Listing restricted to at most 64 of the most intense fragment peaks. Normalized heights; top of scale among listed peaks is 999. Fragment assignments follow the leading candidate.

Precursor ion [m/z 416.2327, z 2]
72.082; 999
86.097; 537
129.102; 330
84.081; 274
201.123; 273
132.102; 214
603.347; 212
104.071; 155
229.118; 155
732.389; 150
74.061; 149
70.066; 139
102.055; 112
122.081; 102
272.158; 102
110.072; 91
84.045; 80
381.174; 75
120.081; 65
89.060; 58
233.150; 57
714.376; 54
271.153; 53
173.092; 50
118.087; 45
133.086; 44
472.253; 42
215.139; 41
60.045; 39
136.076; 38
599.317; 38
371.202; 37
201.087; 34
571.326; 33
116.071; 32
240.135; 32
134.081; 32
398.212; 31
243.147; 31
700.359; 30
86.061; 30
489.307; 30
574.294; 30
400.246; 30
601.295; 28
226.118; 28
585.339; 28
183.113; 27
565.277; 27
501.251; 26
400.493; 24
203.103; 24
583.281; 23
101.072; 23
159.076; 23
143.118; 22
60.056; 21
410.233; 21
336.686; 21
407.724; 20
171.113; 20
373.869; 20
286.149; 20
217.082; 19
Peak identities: immonium V 72.08; immonium T 74.06; immonium E-H2O 84.05; immonium K-NH3 84.08; immonium L/I 86.10; immonium E 102.06; y1 132.10; internal-AT 173.09; a2 201.12; y2-H2O 215.14; b2 229.12; y2 233.15; internal-NK 243.15; internal-NKGA 371.20; parent-NH3(2+) 407.72; y5 489.31; y6-H2O 585.34; b6 599.32; y6 603.35; b7 700.36; y7-H2O 714.38; y7 732.39
Shortlist:
1. VENKGATL (confidence 98%)
Modified residues: none | Theoretical neutral mass: 830.4498 Da | Error: +1.3 ppm | Matched intensity: 63% | Bonds covered: 5 of 7 | From protein: Dedicator of cytokinesis protein 2 (DOCK2, Q92608) | Protein positions: 575-582 | Organism: Homo sapiens | Neutral mass: 830.451 Da | Stretches of unproven order: K4-A6

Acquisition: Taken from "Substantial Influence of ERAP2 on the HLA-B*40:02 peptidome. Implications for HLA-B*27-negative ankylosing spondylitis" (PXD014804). organism=Homo sapiens. The sample: strain: HMy2.C1R transfected with HLA-B*40:02; material: B lymphoblastoid cells; extract: HLA class I-bound peptides (W6/32 immunoaffinity, acid elution). No protease was used to prepare these peptides. Measured on Q Exactive (HCD).